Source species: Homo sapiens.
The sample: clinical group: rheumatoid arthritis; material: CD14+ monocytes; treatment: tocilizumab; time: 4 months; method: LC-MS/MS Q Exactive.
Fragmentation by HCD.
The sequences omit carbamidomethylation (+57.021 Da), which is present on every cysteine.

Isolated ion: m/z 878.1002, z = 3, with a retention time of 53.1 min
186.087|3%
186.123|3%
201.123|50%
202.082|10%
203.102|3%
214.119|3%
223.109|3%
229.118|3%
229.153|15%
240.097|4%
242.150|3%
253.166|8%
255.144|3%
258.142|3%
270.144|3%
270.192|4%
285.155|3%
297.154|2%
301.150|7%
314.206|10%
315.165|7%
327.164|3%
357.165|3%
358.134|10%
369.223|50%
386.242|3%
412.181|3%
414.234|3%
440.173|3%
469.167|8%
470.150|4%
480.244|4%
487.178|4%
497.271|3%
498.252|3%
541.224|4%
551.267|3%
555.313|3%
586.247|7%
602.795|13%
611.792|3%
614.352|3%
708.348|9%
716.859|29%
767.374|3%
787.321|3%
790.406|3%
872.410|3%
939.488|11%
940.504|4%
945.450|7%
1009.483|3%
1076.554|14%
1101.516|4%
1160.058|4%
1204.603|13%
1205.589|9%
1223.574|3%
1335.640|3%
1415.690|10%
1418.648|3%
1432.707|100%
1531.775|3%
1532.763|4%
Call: SLLSNVEGDN[+0.9840]AVPMQHNNRPTQPL
Conf.: low, 55%
Runners-up: SLLSNVEGDNAVPMQHNNRPTQPL at M+1 [low, 40%]
Observed mass: 2631.279 Da
Peak annotations (best match):
186.123,int. NV-CO
201.123,b(2)+
202.082,int. SN
214.119,int. NV
229.118,int. VE
229.153,y(2)+
297.154,int. LSN-H2O
301.150,int. SNV
314.206,b(3)+
315.165,int. LSN
327.164,int. PTQ
414.234,int. LSNV
497.271,b(5)-H2O+
498.252,b(5)-NH3+
555.313,y(5)+
614.352,b(6)+
708.348,y(12)-NH3++
716.859,y(12)++
872.410,precursor-NH3+++
939.488,y(8)+
945.450,y(17)++
1076.554,y(9)+
1101.516,b(11)+
1160.058,y(21)++
1204.603,y(10)+
1335.640,y(11)+
1415.690,y(12)-NH3+
1432.707,y(12)+
1531.775,y(13)+